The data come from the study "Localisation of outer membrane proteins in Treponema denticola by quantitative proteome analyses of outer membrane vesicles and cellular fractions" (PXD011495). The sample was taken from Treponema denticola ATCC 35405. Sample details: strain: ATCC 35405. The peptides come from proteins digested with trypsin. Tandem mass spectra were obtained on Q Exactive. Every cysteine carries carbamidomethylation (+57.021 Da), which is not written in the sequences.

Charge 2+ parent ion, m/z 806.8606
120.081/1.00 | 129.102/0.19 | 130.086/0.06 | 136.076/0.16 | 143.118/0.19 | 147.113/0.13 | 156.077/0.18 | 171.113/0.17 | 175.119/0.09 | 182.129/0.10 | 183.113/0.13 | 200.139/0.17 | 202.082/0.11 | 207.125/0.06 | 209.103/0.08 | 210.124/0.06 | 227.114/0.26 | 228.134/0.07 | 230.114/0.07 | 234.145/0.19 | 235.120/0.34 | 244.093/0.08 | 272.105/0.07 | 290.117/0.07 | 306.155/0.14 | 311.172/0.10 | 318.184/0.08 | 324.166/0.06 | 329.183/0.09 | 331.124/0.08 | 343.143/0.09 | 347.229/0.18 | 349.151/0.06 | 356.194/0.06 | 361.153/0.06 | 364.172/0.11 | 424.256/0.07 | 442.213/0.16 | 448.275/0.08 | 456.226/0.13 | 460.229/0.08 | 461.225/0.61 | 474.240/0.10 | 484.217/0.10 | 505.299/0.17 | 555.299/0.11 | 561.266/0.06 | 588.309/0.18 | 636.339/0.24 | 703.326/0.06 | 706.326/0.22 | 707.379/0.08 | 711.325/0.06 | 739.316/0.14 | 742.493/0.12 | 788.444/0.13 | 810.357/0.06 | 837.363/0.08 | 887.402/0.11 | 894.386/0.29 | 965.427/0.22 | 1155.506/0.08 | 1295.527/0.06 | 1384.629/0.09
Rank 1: GLFSNEAGMGSTPHAH
Reliability: high, 99%
Formula: C68H101N21O23S | Calculated monoisotopic mass: 1611.7100 Da | Error: -2.1 ppm | Share of listed intensity explained: 43% | Bonds covered: 10 of 15 | Protein match: Amino acid carrier family protein (TDE_1259, Q73N96) | Organism: Treponema denticola | Peptide ends: one end was not made by the enzyme
Peak assignments: y1 156.077, y2 227.114, y3 364.172, y4 461.225, y7 706.326, y8 837.363, y9 894.386, y10 965.427, y13 1295.527, b2 171.113, b3 318.184, y2-H2O 209.103, a2 143.118, int. PHA 306.155, int. SNE 331.124, int. FSN 349.151, imm F 120.081